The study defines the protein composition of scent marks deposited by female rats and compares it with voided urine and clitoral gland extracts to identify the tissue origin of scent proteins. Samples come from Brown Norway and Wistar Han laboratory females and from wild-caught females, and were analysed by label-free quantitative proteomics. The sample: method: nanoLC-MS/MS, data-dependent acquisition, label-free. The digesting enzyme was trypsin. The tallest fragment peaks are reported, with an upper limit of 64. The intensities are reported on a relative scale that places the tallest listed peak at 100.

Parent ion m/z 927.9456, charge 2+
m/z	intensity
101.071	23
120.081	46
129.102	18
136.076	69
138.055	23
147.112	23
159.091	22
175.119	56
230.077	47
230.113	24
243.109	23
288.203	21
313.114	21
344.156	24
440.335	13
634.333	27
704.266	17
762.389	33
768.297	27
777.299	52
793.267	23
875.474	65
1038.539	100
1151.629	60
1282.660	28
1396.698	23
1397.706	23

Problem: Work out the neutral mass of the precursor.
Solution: 1853.877 Da, which is the difference m/z − 1.00728 multiplied by 2.

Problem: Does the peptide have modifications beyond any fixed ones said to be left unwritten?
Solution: No, there is none to report.

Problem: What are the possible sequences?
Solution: DNTQNMLYLQMNTLR (firm, 99%)

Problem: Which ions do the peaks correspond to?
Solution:
imm(Q): 101.071
imm(Y): 136.076
y1: 175.119
b2: 230.077
TQ internal: 230.113
QN internal: 243.109
y2: 288.203
b3-H2O: 313.114
NTQ internal: 344.156
y5: 634.333
b6: 704.266
y6: 762.389
y7: 875.474
y8: 1038.539
y9: 1151.629
y10: 1282.660
y11: 1396.698
y11 13C: 1397.706